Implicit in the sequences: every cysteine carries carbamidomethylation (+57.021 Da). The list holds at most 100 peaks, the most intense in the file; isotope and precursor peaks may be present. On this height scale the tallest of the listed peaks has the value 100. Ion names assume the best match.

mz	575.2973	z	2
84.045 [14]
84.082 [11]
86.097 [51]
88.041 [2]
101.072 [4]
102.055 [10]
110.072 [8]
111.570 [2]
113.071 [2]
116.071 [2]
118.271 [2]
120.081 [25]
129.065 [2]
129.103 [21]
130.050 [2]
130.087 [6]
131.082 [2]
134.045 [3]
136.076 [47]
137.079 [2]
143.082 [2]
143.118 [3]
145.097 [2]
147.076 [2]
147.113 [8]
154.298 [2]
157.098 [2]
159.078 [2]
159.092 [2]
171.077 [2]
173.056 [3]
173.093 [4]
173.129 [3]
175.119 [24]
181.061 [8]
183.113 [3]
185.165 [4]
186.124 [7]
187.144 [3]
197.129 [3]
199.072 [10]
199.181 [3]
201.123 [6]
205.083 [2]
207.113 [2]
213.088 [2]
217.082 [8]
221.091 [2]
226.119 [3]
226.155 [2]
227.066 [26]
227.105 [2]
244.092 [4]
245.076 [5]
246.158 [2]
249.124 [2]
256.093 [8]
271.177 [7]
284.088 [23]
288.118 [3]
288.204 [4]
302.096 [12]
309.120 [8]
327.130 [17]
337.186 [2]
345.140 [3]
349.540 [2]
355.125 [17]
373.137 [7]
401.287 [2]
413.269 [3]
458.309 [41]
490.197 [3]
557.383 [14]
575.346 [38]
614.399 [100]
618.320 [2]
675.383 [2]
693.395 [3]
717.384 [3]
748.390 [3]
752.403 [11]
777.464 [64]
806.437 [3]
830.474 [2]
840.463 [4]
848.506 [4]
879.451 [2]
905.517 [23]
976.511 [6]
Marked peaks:
y1 +R	175.12
y2 +L	288.20
y3 +L	401.29
y4 +G	458.31
y5 +V	557.38
y6 +G	614.40
y7 +Y	777.46
y8 +A	848.51
y9 +G	905.52
b2 +ED	245.08
b3 +G	302.10
b4 +A	373.14
y2-NH3	271.18
b2-H2O	227.07
b3-H2O	284.09
b4-H2O	355.13
a1	102.06
a2	217.08
a4	345.14
GA-CO internal	101.07
GA internal	129.07
GV-CO internal	129.10
GV internal	157.10
DG internal	173.06
YG internal	221.09
DGA internal	244.09
immonium E-H2O	84.05
immonium L/I	86.10
immonium D	88.04
immonium Y	136.08
immonium Y iso1	137.08
Best hit: EDGAYGVGLLR 99%
Mods: none | Calculated mass: 1148.5826 Da | Error: -2.2 ppm | Explained intensity: 66% | Bonds covered: 9 of 10 | From protein: Gamma interferon inducible lysosomal thiol reductase (BJF96_g8828, A0A2J8F0N3) | Organism: Verticillium dahliae | Order taken from the database: E1-D2

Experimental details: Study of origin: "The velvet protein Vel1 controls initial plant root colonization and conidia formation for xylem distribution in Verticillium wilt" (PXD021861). Organism of origin: Verticillium dahliae JR2. Sample conditions: strain: JR2; material: mycelium; medium: potato dextrose medium; time: 72 h growth; extract: GFP-Trap affinity pull-down. Enzyme used for proteolysis: trypsin. Acquired on Q Exactive HF. Fragment m/z values are singly charged equivalents where a charge could be assigned, and as recorded otherwise.